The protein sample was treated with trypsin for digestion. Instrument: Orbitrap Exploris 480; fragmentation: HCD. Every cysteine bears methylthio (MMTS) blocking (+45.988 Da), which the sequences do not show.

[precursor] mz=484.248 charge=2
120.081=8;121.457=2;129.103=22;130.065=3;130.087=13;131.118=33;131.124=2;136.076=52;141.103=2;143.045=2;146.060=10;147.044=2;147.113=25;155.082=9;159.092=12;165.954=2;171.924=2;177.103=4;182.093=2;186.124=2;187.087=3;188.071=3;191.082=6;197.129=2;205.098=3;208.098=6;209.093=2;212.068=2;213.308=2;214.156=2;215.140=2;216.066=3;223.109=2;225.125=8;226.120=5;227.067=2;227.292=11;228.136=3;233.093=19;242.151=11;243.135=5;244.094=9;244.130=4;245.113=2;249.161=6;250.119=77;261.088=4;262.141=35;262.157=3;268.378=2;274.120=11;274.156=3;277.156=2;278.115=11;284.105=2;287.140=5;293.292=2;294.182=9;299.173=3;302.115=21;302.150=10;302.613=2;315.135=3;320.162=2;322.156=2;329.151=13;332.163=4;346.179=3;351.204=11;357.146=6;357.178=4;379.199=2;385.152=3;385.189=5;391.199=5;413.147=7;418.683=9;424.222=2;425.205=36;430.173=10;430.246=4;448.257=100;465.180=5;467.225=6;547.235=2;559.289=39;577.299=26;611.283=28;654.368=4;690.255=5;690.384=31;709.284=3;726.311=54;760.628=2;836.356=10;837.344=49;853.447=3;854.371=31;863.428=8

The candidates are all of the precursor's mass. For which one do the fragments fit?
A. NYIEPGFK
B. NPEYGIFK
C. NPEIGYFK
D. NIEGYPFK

Candidate A: NYIEPGFK. Matches among the b and y ions: 9 for A, 3 for B, 3 for C and 5 for D.

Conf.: 99%
Explained peaks:
y4 448.257
a2 250.119
immonium Y 136.076
y5-H2O 559.289
y6 690.384
y5 577.299
y1 147.113
y1-H2O 129.103
y1-NH3 130.087
y3 351.204
b2 278.115
int PGF 302.150
y2 294.182
immonium F 120.081
b3 391.199
b2-NH3 261.088
y4-H2O 430.246
y7 853.447
y2-NH3 277.156